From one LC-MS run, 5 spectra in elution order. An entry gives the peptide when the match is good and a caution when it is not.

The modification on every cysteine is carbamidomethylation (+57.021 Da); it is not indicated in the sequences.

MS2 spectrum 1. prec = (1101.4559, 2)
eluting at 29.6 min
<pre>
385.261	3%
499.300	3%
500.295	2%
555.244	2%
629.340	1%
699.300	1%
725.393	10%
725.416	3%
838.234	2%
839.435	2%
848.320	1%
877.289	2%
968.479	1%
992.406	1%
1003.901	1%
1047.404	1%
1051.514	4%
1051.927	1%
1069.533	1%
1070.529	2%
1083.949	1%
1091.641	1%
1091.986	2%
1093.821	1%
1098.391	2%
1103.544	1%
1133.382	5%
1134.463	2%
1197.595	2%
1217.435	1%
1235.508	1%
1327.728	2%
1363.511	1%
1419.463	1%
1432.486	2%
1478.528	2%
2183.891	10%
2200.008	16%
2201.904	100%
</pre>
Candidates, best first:
  VTDDMY[Phospho]AEQTENPENPLR - 0.85
  VT[Phospho]DDMYAEQTENPENPLR - 0.05
The peaks do not settle the modification site.
PTMs: phosphorylation on Y6
Share of listed intensity explained: 67%
Backbone bonds with an ion: 8 of 17
Residues whose order the peaks leave open: T2-E8, P13-E14, P16-R18
Fragment assignments under the best match: 385.26 [y3]; 499.30 [y4]; 725.39 [y6]; 839.44 [y7]; 968.48 [y8]; 1069.53 [y9]; 1197.60 [y10]; 1051.93 [y17++]; 1133.38 [b9]; 1051.51 [y9-H2O]; 992.41 [y16-H2O++]; 2201.90 [prec]

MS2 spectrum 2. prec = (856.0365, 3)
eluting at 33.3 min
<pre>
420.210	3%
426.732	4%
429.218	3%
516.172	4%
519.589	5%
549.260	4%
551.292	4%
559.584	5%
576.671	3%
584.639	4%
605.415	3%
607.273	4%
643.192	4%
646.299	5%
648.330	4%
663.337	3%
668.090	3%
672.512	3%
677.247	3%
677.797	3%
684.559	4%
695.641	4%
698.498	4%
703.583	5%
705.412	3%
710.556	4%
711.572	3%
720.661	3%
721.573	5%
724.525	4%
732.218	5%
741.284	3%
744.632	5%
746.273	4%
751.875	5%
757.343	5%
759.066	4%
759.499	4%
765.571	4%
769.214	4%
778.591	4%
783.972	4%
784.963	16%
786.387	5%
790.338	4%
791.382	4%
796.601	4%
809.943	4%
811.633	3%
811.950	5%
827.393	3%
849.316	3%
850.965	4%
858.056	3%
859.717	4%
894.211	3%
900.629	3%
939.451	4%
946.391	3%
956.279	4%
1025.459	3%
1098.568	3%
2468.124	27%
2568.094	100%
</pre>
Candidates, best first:
  T[Phospho]PQPCSRPAS[Phospho]PEPELLPEADSK - 0.45
  TPQPCS[Phospho]RPAS[Phospho]PEPELLPEADSK - 0.10
The peaks do not settle the modification site.
Fragment assignments under the best match: 420.21 [y4]; 549.26 [y5]; 646.30 [y6]; 1098.57 [y10]; 720.66 [y19+++]

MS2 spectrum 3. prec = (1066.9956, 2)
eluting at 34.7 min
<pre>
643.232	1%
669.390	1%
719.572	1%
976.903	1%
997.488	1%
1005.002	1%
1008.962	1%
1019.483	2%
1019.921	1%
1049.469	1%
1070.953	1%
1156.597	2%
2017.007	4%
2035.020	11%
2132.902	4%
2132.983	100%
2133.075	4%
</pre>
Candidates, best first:
  IALLEEENSRPHTNETS[Phospho]L - 0.30
  IALLEEENSRPHTNET[Phospho]SL - 0.20
  IALLEEENS[Phospho]RPHTNETSL - 0.05
The peaks do not settle the modification site.
Fragment assignments under the best match: 643.23 [y5]; 669.39 [b6]; 2132.98 [prec]

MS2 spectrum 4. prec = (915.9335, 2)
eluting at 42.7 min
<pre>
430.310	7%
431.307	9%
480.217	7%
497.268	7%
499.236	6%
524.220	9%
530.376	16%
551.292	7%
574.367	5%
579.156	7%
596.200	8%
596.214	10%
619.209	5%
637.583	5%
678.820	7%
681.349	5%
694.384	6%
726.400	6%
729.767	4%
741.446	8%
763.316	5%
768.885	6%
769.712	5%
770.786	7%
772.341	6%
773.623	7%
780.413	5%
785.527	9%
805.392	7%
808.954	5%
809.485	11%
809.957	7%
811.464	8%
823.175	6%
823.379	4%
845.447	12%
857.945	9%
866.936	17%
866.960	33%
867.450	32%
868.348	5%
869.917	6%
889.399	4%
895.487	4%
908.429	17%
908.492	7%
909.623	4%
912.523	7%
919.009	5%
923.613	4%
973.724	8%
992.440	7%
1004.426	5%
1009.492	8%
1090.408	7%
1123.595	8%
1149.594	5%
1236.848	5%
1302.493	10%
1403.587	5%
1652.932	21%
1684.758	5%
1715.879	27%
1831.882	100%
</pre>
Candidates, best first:
  AKNS[Phospho]DLLTS[Phospho]PDVGLLK - 0.60
  AKNS[Phospho]DLLT[Phospho]SPDVGLLK - 0.25
The peaks do not settle the modification site.
Fragment assignments under the best match: 430.31 [y4]; 741.45 [y7]; 1009.49 [y9]; 596.21 [b5]; 1090.41 [b9]; 1302.49 [b11]; 1684.76 [b15]; 992.44 [b9-H3PO4]; 866.94 [prec-H3PO4++]

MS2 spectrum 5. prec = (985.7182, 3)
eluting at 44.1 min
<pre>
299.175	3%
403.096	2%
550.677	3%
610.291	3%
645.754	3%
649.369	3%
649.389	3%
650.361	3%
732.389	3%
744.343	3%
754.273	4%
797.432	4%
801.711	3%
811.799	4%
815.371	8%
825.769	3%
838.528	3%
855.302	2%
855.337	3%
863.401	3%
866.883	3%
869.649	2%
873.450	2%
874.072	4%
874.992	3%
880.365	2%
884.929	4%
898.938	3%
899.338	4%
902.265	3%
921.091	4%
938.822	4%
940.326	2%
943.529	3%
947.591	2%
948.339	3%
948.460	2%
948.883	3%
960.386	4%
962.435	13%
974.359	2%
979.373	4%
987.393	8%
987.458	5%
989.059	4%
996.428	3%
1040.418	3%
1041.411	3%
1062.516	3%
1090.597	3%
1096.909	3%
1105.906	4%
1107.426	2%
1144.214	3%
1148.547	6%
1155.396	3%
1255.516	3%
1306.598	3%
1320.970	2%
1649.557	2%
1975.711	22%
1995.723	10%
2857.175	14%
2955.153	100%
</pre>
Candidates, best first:
  SEDDSAKFDS[Phospho]NEEDSASVFS[Phospho]PSFGLK - 0.25
  SEDDSAKFDS[Phospho]NEEDSASVFSPS[Phospho]FGLK - 0.10
  S[Phospho]EDDSAKFDSNEEDSASVFS[Phospho]PSFGLK - 0.10
  SEDDS[Phospho]AKFDSNEEDSASVFS[Phospho]PSFGLK - 0.05
The peaks do not settle the modification site.
Fragment assignments under the best match: 815.37 [y7]; 962.44 [y8]; 1148.55 [y10]; 610.29 [y11++]; 1306.60 [y12]; 880.37 [b8]; 1649.56 [b14]; 855.34 [b16-H3PO4++]; 938.82 [b17-H2O++]; 1975.71 [b18-H2O]; 2955.15 [prec]

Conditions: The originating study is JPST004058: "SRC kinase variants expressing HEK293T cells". The specimen is from Homo sapiens. Experimental condition: strain: HEK293T; material: cell lysate; extract: TiO2 phosphopeptide enrichment. Peptides were produced with trypsin as the protease.